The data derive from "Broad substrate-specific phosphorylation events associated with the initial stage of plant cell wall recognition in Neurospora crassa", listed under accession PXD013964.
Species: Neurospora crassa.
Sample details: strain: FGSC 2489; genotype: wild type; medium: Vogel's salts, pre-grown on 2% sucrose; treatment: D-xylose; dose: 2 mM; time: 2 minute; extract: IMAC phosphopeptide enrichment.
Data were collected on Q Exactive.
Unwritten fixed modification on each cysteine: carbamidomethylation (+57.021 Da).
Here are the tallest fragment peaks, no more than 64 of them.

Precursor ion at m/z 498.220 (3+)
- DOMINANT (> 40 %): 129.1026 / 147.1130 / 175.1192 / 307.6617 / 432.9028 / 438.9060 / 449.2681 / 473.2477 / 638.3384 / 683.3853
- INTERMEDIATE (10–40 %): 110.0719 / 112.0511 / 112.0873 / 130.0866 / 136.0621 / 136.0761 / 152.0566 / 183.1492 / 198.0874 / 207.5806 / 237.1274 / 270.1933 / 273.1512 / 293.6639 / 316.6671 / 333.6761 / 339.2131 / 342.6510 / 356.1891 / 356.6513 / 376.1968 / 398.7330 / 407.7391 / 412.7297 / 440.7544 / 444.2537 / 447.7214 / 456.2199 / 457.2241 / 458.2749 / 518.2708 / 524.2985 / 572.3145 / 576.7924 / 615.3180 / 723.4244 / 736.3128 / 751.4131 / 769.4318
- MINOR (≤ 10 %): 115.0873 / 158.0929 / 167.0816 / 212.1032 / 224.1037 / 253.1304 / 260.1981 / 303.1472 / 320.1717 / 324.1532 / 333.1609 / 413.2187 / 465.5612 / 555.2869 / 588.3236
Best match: YRS(ph)RS(ph)PLPGGSR (0.99)
Modified residues: phosphorylation on S3 and phosphorylation on S5
Precursor neutral mass: 1491.638 Da
Order not shown by the fragments: Y1-R2, S3-S5, P6-L7, G9-S11
Interpreted peaks:
y5 473.2477
y1 175.1192
y7 683.3853
immonium Y 136.0761
immonium R-NH3 112.0873
y5++ 237.1274
y4 376.1968
b4-H3PO4++ 273.1512
y5-NH3 456.2199
b5-H3PO4++ 356.6513
y1-NH3 158.0929
int. PGG 212.1032
p-H3PO4+++ 465.5612
b2-NH3 303.1472
b2 320.1717